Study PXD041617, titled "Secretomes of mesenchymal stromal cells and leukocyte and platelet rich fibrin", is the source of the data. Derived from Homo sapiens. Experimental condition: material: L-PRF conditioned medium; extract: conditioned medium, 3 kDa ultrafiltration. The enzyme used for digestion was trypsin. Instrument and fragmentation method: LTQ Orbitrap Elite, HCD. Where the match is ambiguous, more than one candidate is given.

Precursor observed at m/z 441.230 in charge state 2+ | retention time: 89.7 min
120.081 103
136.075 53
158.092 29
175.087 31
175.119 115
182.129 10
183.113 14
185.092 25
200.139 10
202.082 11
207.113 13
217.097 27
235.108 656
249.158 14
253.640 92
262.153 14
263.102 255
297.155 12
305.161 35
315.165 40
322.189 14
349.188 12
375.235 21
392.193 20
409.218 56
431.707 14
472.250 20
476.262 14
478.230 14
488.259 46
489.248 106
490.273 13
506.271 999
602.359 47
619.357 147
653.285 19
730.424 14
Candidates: {"DFIPSFR": 0.99}
Modifications: none
Molecular formula: C42H60N10O11
Theoretical neutral mass: 880.4443 Da
Peptide ends: one end was not made by the enzyme
Residues the ladder does not order: D1-F2
Interpreted peaks:
  120.081 immonium F
  158.092 y1-NH3
  175.119 y1
  185.092 int(PS)
  235.108 a2
  253.640 y4++
  263.102 b2
  305.161 y2-NH3
  322.189 y2
  392.193 y3-NH3
  409.218 y3
  488.259 y4-H2O
  489.248 y4-NH3
  506.271 y4
  619.357 y5